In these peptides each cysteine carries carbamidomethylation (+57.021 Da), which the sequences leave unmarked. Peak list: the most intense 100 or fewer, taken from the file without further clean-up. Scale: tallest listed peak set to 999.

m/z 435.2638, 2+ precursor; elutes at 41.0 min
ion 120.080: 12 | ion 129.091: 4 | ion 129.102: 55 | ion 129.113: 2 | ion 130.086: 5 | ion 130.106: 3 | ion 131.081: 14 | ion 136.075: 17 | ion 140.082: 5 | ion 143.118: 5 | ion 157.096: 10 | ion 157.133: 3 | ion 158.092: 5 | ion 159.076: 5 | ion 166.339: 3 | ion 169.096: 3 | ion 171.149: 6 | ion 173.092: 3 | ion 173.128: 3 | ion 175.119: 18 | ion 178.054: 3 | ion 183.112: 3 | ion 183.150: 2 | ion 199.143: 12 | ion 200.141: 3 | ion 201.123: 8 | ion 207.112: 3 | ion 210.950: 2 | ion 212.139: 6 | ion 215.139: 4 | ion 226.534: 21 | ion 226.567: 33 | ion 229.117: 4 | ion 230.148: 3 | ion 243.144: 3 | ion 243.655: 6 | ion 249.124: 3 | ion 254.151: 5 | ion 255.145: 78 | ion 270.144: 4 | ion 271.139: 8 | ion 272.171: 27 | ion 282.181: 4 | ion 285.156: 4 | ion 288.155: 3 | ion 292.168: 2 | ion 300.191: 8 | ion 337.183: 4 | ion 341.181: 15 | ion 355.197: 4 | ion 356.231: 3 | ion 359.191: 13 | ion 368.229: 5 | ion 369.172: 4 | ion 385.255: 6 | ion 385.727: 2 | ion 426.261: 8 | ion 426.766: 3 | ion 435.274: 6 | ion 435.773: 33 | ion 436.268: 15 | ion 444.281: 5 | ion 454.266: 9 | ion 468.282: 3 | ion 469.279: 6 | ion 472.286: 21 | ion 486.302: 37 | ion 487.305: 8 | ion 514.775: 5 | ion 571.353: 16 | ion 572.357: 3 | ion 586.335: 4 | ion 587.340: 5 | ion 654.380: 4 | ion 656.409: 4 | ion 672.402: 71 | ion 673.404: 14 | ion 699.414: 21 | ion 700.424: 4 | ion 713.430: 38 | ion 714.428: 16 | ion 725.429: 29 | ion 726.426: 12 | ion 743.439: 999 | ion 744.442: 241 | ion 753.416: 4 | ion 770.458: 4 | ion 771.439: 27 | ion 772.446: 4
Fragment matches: 129.102 is a2, 129.113 is R immonium, 130.106 is a2 M+1, 157.096 is b2, 158.092 is y1-NH3, 175.119 is y1, 243.144 is a4, 243.655 is y4 2+, 271.139 is b4, 426.261 is p-H2O 2+, 426.766 is p-H2O 2+ M+1, 469.279 is y4-NH3, 486.302 is y4, 487.305 is y4 M+1, 656.409 is y6, 713.430 is y7, 714.428 is y7 M+1
Best match: GVGGIPITR - about even
Precursor neutral mass: 868.513 Da

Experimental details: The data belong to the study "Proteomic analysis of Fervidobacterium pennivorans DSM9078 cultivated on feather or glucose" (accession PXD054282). Sample origin: Fervidobacterium pennivorans DSM 9078. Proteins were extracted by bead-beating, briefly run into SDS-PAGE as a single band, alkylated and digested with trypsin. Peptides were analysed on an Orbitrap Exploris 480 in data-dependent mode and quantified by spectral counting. Recorded for this sample: strain: DSM 9078; genome: CP003260. Proteolysis was carried out with trypsin. Measurements were performed with Orbitrap Exploris 480 as the instrument.